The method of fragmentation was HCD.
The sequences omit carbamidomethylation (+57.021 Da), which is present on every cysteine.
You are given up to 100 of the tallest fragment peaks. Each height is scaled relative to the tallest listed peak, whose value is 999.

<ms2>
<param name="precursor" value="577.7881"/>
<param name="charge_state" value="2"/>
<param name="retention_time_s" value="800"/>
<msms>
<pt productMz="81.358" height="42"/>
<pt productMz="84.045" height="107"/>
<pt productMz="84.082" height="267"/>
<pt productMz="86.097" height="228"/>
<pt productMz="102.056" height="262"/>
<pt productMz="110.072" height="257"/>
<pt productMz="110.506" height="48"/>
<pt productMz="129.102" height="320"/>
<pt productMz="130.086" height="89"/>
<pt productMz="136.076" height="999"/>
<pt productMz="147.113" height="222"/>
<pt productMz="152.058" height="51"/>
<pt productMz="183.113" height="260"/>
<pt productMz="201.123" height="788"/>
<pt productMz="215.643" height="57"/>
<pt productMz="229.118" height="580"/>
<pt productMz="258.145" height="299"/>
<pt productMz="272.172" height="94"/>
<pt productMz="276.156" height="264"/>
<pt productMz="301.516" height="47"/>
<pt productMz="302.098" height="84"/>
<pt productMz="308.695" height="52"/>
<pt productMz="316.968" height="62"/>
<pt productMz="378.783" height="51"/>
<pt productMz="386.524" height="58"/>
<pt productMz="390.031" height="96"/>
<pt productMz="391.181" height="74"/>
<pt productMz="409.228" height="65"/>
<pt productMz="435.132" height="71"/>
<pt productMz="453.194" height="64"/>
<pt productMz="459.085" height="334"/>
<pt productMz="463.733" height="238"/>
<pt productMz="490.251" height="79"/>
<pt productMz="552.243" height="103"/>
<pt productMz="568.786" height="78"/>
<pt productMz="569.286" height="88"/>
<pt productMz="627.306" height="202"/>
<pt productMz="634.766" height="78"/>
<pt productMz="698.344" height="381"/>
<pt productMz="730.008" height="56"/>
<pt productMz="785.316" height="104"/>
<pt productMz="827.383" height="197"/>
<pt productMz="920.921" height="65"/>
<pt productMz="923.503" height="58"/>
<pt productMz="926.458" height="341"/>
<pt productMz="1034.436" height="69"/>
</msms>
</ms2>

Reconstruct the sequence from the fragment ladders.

Neutral mass 1153.562 Da (precursor m/z 577.7881, 2+).

y-ion ladder, read starting at the C-terminus, from H2O plus a proton (19.018):
y1 147.113: +128.095 = K
y2 276.156: +129.043 = possibly E
y3 391.181: +115.025 = D
y4 490.251: +99.070 = V
y5 627.306: +137.055 = H
y6 698.344: +71.038 = A
y7 827.383: +129.039 = E
y8 926.458: +99.075 = V
From the final y ion to the full peptide (MH+): 228.11 = a gap, perhaps D + L/I, or E + V, or M + P

So far the sequence reads (228.11 Da)VEAHVD(129.043 Da)K, with masses in place of the unread parts.

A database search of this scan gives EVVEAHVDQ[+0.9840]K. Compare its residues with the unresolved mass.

228.11 = EV (calculated 228.111)
129.043 = Q[+0.9840] (calculated 129.043)
Calculated mass 1153.562 Da; observed 1153.562 Da.

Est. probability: 0.99
Peak identities:
| m/z | ion |
|---|---|
| 147.113 | y1 |
| 276.156 | y2 |
| 391.181 | y3 |
| 490.251 | y4 |
| 627.306 | y5 |
| 698.344 | y6 |
| 827.383 | y7 |
| 926.458 | y8 |
| 463.733 | y8²⁺ |
| 229.118 | b2 |
| 129.102 | y1-H2O |
| 130.086 | y1-NH3 |
| 258.145 | y2-H2O |
| 102.056 | a1 |
| 201.123 | a2 |
| 568.786 | p-H2O²⁺ |
| 84.045 | imm. E-H2O |
| 84.082 | imm. K-NH3 |
| 110.072 | imm. H |
| 569.286 | p-H2O²⁺+i |